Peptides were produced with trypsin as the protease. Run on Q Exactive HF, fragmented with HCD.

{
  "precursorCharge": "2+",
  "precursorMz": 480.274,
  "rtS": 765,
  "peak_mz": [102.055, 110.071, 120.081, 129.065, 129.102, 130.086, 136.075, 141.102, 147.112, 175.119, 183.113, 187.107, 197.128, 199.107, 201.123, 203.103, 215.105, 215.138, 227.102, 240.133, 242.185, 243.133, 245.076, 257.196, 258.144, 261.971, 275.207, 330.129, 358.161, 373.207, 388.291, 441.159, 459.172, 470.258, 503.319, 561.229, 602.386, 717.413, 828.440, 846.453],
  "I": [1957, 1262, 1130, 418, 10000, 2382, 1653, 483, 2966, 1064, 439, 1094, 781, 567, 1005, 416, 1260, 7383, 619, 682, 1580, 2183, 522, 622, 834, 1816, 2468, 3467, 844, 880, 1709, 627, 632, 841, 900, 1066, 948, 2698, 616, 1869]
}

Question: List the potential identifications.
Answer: LEDVDLKK
Certainty: confident

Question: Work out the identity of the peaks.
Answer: immonium E at 102.055, y1-H2O at 129.102, y1-NH3 at 130.086, y1 at 147.112, a2 at 215.138, int. LK at 242.185, b2 at 243.133, int. ED at 245.076, y2-H2O at 257.196, y2 at 275.207, int. DVD at 330.129, b3 at 358.161, y3 at 388.291, int. EDVD at 459.172, y4 at 503.319, y5 at 602.386, y6 at 717.413, y7-H2O at 828.440, y7 at 846.453

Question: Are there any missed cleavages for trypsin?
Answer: Missed cleavage count: 1; located after K7.

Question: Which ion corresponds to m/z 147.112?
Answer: m/z 147.112 = y1; the last residue (K), charge 1+.

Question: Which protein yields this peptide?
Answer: NACHT, LRR and PYD domains-containing protein 3 (Nlrp3, Q8R4B8), residues 15 to 22.

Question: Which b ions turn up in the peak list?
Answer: b2 and b3.